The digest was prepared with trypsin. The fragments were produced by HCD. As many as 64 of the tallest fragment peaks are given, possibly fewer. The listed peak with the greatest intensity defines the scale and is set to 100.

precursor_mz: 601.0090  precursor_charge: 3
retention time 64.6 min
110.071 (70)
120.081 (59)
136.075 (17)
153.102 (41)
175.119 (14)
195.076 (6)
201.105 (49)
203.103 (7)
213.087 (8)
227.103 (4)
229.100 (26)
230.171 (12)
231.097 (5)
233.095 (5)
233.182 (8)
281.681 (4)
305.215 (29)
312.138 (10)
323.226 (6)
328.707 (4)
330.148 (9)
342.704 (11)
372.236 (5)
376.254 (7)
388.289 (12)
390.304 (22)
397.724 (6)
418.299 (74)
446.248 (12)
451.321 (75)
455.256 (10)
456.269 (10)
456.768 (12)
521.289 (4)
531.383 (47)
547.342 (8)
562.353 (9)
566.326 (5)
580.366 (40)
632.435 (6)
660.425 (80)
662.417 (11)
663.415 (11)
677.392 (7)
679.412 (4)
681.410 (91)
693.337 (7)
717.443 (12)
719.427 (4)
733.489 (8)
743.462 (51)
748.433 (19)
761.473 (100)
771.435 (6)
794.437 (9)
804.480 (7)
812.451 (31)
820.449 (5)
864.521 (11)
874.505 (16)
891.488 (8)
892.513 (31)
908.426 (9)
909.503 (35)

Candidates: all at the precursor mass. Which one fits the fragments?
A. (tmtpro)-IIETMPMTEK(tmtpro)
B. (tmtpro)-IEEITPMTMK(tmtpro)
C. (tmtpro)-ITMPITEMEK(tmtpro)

The answer is A, (tmtpro)-IIETMPMTEK(tmtpro). Series b and y, matched ions: 11 for A, 3 for B and 3 for C.

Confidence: firm, 99%
Identified fragments: [(451.32, "y1"), (580.37, "y2"), (681.41, "y3"), (812.45, "y4"), (909.50, "y5"), (455.26, "y5++"), (418.30, "b1"), (531.38, "b2"), (660.43, "b3"), (761.47, "b4"), (892.51, "b5"), (562.35, "y2-H2O"), (281.68, "y2-H2O++"), (794.44, "y4-H2O"), (397.72, "y4-H2O++"), (891.49, "y5-H2O"), (446.25, "y5-H2O++"), (743.46, "b4-H2O"), (874.51, "b5-H2O"), (390.30, "a1"), (632.44, "a3"), (864.52, "a5"), (201.11, "int(MP-CO)"), (203.10, "int(ET-CO)"), (213.09, "int(ET-H2O)"), (229.10, "int(MP)"), (231.10, "int(ET)"), (233.10, "int(TM)"), (312.14, "int(TMP-H2O)"), (330.15, "int(TMP)"), (305.22, "whole tag")]